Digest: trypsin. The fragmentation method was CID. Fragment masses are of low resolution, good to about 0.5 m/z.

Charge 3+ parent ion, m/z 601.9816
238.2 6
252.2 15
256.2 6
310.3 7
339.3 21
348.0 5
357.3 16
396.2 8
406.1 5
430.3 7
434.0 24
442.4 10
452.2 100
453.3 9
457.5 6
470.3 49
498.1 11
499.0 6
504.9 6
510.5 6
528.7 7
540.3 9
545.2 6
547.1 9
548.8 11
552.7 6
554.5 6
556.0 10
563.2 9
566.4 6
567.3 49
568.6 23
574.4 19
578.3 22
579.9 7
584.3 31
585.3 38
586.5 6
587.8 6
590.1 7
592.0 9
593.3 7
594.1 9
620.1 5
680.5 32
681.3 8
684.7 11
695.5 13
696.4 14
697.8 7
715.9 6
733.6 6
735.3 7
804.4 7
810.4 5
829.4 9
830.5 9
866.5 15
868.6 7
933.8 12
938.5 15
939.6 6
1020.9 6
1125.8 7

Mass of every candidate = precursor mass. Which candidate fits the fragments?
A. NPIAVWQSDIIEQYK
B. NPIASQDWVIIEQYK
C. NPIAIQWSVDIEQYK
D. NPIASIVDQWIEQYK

D
Matching the b and y ions to the spectrum gives 6 for A, 5 for B, 5 for C and 10 for D.

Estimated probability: 0.99
Peak labels:
* 310.3 = y2
* 339.3 = b7-H2O²⁺
* 396.2 = b4
* 498.1 = y7²⁺
* 563.2 = b10²⁺
* 567.3 = y4
* 578.3 = b6-H2O
* 680.5 = y5
* 681.3 = y5 M+1
* 695.5 = b7
* 810.4 = b8
* 829.4 = b14²⁺
* 866.5 = y6
* 938.5 = b9
* 939.6 = b9 M+1